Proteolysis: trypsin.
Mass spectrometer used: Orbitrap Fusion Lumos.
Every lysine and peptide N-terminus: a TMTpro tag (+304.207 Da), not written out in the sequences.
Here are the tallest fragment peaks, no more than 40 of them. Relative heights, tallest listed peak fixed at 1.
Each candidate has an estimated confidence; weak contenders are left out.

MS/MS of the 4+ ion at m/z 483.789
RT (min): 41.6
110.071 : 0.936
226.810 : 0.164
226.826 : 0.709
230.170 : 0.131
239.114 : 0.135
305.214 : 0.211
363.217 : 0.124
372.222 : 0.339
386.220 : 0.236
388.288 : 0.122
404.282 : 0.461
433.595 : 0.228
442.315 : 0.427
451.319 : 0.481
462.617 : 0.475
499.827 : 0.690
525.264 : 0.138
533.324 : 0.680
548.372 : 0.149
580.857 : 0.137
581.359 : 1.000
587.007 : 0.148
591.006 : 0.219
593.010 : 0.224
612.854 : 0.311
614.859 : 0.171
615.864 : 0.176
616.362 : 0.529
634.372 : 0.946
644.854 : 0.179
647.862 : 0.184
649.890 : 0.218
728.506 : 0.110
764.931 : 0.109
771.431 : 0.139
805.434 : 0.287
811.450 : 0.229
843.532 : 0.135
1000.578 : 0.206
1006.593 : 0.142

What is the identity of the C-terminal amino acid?
K (lysine).

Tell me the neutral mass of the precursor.
Using (m/z − 1.00728) × 4, the mass is 1931.127 Da.

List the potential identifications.
VQ(deam)THYDKK - secure, 99%

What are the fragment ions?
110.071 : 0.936 [immonium H]
226.810 : 0.164 [?]
226.826 : 0.709 [?]
230.170 : 0.131 [?]
239.114 : 0.135 [int(TH)]
305.214 : 0.211 [intact tag]
363.217 : 0.124 [?]
372.222 : 0.339 [?]
386.220 : 0.236 [b4++]
388.288 : 0.122 [?]
404.282 : 0.461 [b1]
433.595 : 0.228 [y5+++]
442.315 : 0.427 [y2++]
451.319 : 0.481 [y1]
462.617 : 0.475 [?]
499.827 : 0.690 [y3++]
525.264 : 0.138 [b6++]
533.324 : 0.680 [b2]
548.372 : 0.149 [?]
580.857 : 0.137 [?]
581.359 : 1.000 [y4++]
587.007 : 0.148 [?]
591.006 : 0.219 [?]
593.010 : 0.224 [?]
612.854 : 0.311 [?]
614.859 : 0.171 [?]
615.864 : 0.176 [?]
616.362 : 0.529 [b3-H2O]
634.372 : 0.946 [b3]
644.854 : 0.179 [?]
647.862 : 0.184 [?]
649.890 : 0.218 [y5++]
728.506 : 0.110 [?]
764.931 : 0.109 [y7++]
771.431 : 0.139 [b4]
805.434 : 0.287 [?]
811.450 : 0.229 [?]
843.532 : 0.135 [?]
1000.578 : 0.206 [?]
1006.593 : 0.142 [?]

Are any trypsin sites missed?
The missed-cleavage count is 1, with no cut after K7.

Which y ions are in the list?
y1, y2, y3, y4, y5 and y7.

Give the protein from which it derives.
Large ribosomal subunit protein uL24 (rplX, Q6MPB7), residues 42 to 49.